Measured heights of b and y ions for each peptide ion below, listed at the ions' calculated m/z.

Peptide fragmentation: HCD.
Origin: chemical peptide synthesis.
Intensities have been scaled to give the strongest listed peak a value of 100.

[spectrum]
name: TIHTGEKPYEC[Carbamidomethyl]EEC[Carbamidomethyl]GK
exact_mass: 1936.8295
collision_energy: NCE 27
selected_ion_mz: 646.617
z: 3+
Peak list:
[204.134,6](y2) [215.139,9](b2) [352.198,33](b3) [364.165,9](y3)
[453.246,9](b4) [493.208,3](y4) [514.264,3](b9^2+) [578.785,3](b10^2+)
[586.223,24](y9^2+) [622.250,6](y5) [639.310,6](b6) [650.271,6](y10^2+)
[743.303,39](y12^2+) [767.405,6](b7) [782.281,12](y6) [787.843,6](b13^2+)
[793.827,100](y13^2+) [862.356,82](y14^2+) [911.323,12](y7) [1074.387,6](y8)
[1171.439,21](y9)

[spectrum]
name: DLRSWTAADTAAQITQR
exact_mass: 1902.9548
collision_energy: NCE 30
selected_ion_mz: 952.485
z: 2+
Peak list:
[175.119,9](y1) [385.219,5](b3) [404.225,2](y3) [472.251,1](b4)
[517.309,2](y4) [645.368,1](y5) [716.405,1](y6) [787.442,2](y7)
[830.416,2](b7) [838.429,4](y15^2+) [888.490,26](y8) [894.971,100](y16^2+)
[901.453,4](b8) [1003.517,4](y9) [1016.480,20](b9) [1074.554,4](y10)
[1117.527,1](b10) [1145.591,4](y11) [1188.564,1](b11) [1246.639,4](y12)
[1259.601,2](b12) [1387.660,3](b13) [1432.718,2](y13) [1500.744,1](b14)
[1519.750,4](y14) [1729.850,2](b16)

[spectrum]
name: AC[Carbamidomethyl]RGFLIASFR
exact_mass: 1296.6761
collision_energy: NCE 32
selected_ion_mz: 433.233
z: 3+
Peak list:
[175.119,23](y1) [296.637,1](b5^2+) [322.187,6](y2) [388.176,4](b3)
[409.219,29](y3) [445.198,4](b4) [480.257,100](y4) [592.266,30](b5)
[593.341,38](y5) [613.827,1](y10^2+) [705.350,53](b6) [818.434,4](b7)

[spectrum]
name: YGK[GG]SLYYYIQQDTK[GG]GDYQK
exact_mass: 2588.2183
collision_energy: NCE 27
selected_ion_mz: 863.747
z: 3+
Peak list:
[147.113,58](y1) [438.235,48](y3) [463.230,68](b3) [610.283,79](y5)
[663.346,39](b5) [719.352,56](y11^2+) [800.884,41](y12^2+) [826.409,65](b6)
[852.421,57](y6) [882.415,40](y13^2+) [953.469,64](y7) [989.473,96](b7)
[990.479,41](b14^2+) [1020.489,26](y15^2+) [1064.005,42](y16^2+) [1068.496,88](y8)
[1152.536,100](b8) [1196.554,79](y9) [1265.620,51](b9) [1324.613,76](y10)
[1437.697,33](y11)

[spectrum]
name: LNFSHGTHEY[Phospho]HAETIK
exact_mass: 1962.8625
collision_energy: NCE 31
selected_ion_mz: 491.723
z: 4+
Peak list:
[147.113,59](y1) [228.134,32](b2) [260.197,13](y2) [349.695,6](y6^2+)
[361.245,12](y3) [455.866,4](y11^3+) [471.210,24](y7^2+) [490.287,12](y4)
[492.202,20](b12^3+) [501.552,74](y12^3+) [530.563,60](y13^3+) [535.731,21](y8^2+)
[561.324,14](y5) [579.586,100](y14^3+) [604.261,22](y9^2+) [606.593,14](b15^3+)
[617.600,77](y15^3+) [683.295,67](y11^2+) [698.383,16](y6) [751.825,56](y12^2+)
[795.341,75](y13^2+) [802.320,5](b13^2+) [868.875,5](y14^2+) [941.413,10](y7)
[1070.455,4](y8) [1207.514,3](y9)

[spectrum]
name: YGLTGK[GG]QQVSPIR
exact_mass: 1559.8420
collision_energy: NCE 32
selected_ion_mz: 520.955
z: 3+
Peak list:
[175.119,16](y1) [193.132,5](y3^2+) [221.092,30](b2) [236.648,2](y4^2+)
[288.203,3](y2) [334.176,8](b3) [385.256,37](y3) [431.725,3](b7^2+)
[435.224,8](b4) [472.288,100](y4) [535.309,8](y8^2+) [563.820,6](y9^2+)
[571.356,49](y5) [614.344,13](y10^2+) [670.886,2](y11^2+) [699.415,39](y6)
[734.383,4](b6) [827.473,31](y7) [862.442,4](b7) [990.500,3](b8)
[1069.611,3](y8) [1126.633,4](y9)

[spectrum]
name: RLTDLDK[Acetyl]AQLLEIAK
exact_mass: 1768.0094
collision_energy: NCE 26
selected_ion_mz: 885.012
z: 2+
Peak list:
[147.113,11](y1) [218.150,15](y2) [331.234,12](y3) [460.277,9](y4)
[478.264,4](b8^2+) [486.267,17](b4) [528.327,3](y9^2+) [542.293,15](b9^2+)
[573.361,6](y5) [598.835,39](b10^2+) [599.351,9](b5) [655.377,19](b11^2+)
[686.445,3](y6) [714.378,19](b6) [719.899,28](b12^2+) [776.441,2](b13^2+)
[811.959,3](b14^2+) [884.484,100](b7) [955.521,7](b8) [1055.646,10](y9)
[1083.579,16](b9) [1196.663,13](b10) [1283.757,11](y11) [1309.747,12](b11)
[1438.790,28](b12) [1551.874,20](b13) [1622.911,13](b14)

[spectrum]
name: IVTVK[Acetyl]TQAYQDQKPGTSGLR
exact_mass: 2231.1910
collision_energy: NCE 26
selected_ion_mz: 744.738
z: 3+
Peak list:
[175.119,2](y1) [213.160,31](b2) [314.207,16](b3) [344.193,3](y7^2+)
[408.240,2](y8^2+) [413.276,3](b4) [472.270,5](y9^2+) [529.783,4](y10^2+)
[583.381,4](b5) [590.326,1](y6) [593.812,5](y11^2+) [675.344,11](y12^2+)
[687.378,49](y7) [710.863,18](y13^2+) [774.892,22](y14^2+) [815.473,5](y8)
[825.416,78](y15^2+) [883.525,1](b8) [910.469,86](y16^2+) [943.532,11](y9)
[960.003,28](y17^2+) [1010.527,100](y18^2+) [1058.559,4](y10) [1060.061,7](y19^2+)
[1186.617,3](y11) [1349.681,4](y12) [1420.718,3](y13)

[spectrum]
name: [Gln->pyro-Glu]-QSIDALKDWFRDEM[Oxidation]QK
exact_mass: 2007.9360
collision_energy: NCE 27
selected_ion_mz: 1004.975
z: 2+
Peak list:
[147.113,14](y1) [275.171,24](y2) [312.155,7](b3) [422.207,15](y3)
[427.182,47](b4) [498.219,89](b5) [551.249,34](y4) [611.304,13](b6)
[666.276,10](y5) [699.827,17](y10^2+) [756.369,16](y11^2+) [791.888,100](y12^2+)
[822.377,8](y6) [849.401,9](y13^2+) [854.425,59](b8) [867.893,10](b14^2+)
[931.923,28](b15^2+) [969.446,16](y7) [1040.505,19](b9) [1155.525,43](y8)
[1270.552,31](y9) [1398.647,15](y10) [1458.701,17](b12) [1587.744,10](b13)